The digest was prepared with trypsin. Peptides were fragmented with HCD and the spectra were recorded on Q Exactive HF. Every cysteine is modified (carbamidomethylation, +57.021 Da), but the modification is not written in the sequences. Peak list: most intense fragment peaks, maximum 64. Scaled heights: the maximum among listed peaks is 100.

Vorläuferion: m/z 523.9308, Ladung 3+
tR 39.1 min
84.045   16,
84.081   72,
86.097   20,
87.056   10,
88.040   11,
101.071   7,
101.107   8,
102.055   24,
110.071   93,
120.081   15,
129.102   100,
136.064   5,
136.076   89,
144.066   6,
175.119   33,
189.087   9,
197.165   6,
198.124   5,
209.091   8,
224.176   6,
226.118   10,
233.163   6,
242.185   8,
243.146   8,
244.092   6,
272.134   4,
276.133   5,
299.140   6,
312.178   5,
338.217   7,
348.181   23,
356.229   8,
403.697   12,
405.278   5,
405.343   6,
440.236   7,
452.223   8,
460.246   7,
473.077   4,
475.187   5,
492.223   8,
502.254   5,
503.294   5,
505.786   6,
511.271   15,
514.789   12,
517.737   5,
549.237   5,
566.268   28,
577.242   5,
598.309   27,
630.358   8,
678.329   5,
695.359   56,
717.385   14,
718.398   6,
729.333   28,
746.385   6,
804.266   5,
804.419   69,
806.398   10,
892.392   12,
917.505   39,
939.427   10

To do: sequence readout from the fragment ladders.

For precursor m/z 523.9308 and charge 3+: neutral mass 1568.771 Da.

y ladder (C-terminus first), start = water + proton (19.018):
y1 175.119: +156.101 = R
y2 312.178: +137.059 = H
y3 440.236: +128.058 = Q
y4 511.271: +71.035 = A
y5 598.309: +87.038 = S
y6 695.359: +97.050 = P
y8 939.427: +244.068 = a gap that could be D + E
Between the last y ion and the whole peptide (MH+): 630.35 = an unassigned stretch

Reading from the N-terminal end, the b series starts at a proton (1.007):
b2 243.146: +242.139 = a gap that could be E + L/I, or K + N
b3 356.229: +113.083 = L/I
b4 503.294: +147.065 = F
b6 746.385: +243.091 = a gap that could be D + Q, or E + N, or G + W

The complement of y 939.427 lies 128.06 from b 503.294: Q
The complement of y 939.427 lies 115.03 from b 746.385: D
The complement of y 695.359 lies 129.04 from b 746.385: E

Partial sequence: [gap 242.139]LFQDEPSAQHR. Each L may be isoleucine.

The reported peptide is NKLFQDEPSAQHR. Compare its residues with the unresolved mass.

242.139 Da is NK, whose residues add up to 242.138.
Whole peptide: calculated 1568.770 Da, measured 1568.771.

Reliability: 99%
Assignments: 175.119 is y1; 312.178 is y2; 440.236 is y3; 511.271 is y4; 598.309 is y5; 695.359 is y6; 348.181 is y6²⁺; 939.427 is y8; 243.146 is b2; 356.229 is b3; 503.294 is b4; 746.385 is b6; 678.329 is y6-NH3; 806.398 is y7-H2O; 403.697 is y7-H2O²⁺; 226.118 is b2-NH3; 338.217 is b3-H2O; 87.056 is a1; 84.045 is imm E-H2O; 84.081 is imm K-NH3; 86.097 is imm L/I; 88.040 is imm D; 101.071 is imm Q; 101.107 is imm K; 102.055 is imm E; 110.071 is imm H; 120.081 is imm F